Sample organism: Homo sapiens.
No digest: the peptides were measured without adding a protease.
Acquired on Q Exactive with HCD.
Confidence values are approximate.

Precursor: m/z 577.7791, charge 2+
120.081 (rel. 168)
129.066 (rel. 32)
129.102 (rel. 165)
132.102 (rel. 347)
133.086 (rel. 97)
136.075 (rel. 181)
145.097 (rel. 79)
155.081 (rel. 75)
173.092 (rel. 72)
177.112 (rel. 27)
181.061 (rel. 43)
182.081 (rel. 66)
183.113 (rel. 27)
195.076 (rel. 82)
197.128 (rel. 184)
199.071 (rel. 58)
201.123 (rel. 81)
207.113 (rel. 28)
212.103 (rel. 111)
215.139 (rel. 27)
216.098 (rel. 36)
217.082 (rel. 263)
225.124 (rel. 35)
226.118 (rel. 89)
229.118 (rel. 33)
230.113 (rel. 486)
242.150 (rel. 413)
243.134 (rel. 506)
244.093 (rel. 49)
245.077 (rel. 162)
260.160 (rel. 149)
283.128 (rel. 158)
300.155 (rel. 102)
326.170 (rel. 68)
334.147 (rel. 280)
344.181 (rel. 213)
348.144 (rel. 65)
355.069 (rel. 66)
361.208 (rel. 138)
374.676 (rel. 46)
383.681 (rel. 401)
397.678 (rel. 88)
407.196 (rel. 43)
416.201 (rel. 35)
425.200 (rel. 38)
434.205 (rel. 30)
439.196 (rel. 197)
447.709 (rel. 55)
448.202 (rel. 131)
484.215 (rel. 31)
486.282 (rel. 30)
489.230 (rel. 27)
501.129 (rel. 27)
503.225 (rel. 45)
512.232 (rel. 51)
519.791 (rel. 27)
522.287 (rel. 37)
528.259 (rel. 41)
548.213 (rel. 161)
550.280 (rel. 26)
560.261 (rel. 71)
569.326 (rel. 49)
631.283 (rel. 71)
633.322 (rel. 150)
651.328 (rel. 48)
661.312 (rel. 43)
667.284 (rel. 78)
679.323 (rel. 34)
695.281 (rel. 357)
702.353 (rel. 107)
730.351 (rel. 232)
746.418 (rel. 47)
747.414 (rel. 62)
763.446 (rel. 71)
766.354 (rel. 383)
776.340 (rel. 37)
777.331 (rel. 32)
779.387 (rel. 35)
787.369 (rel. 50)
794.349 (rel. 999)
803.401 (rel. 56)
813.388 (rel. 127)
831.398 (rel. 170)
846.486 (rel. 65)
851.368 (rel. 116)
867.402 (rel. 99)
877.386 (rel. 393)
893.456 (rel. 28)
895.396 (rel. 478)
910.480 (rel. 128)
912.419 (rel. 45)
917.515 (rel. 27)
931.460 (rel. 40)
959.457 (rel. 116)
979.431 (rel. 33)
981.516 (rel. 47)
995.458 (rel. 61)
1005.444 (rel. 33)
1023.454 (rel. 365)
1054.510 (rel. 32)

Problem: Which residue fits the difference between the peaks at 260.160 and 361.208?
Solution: The distance between the peaks is 101.048, which fits the residue mass of threonine (T), 101.048.

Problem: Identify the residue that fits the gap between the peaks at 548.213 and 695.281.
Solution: Gap of 147.068 observed, consistent with residue mass 147.068 for phenylalanine (F).

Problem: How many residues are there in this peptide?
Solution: 9 residues in total.

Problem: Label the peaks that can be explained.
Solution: y1 at 132.102 | y2 at 260.160 | y3 at 361.208 | y6 at 763.446 | y7 at 910.480 | b2 at 245.077 | b4 at 548.213 | b5 at 695.281 | b5^2 at 348.144 | b6 at 794.349 | b6^2 at 397.678 | b7 at 895.396 | b7^2 at 448.202 | b8 at 1023.454 | b8^2 at 512.232 | y2-H2O at 242.150 | y2-NH3 at 243.134 | y3-NH3 at 344.181 | y6-NH3 at 746.418 | y7-CH4SO at 846.486 | y7-NH3 at 893.456 | b4-CH4SO at 484.215 | b5-CH4SO at 631.283 | b6-CH4SO at 730.351 | b6-H2O at 776.340 | b7-CH4SO at 831.398 | b7-H2O at 877.386 | b7-H2O^2 at 439.196 | b8-CH4SO at 959.457 | b8-H2O at 1005.444 | b8-H2O^2 at 503.225 | a2 at 217.082 | a5 at 667.284 | a6 at 766.354 | a7 at 867.402 | a8 at 995.458 | internal VT-H2O at 183.113 | internal VT at 201.123 | internal TQ-H2O at 212.103 | internal TQ at 230.113 | internal M[+15.9949]RFV at 550.280 | F immonium at 120.081

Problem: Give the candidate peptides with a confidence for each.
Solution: DEM[+15.9949]RFVTQI (confident)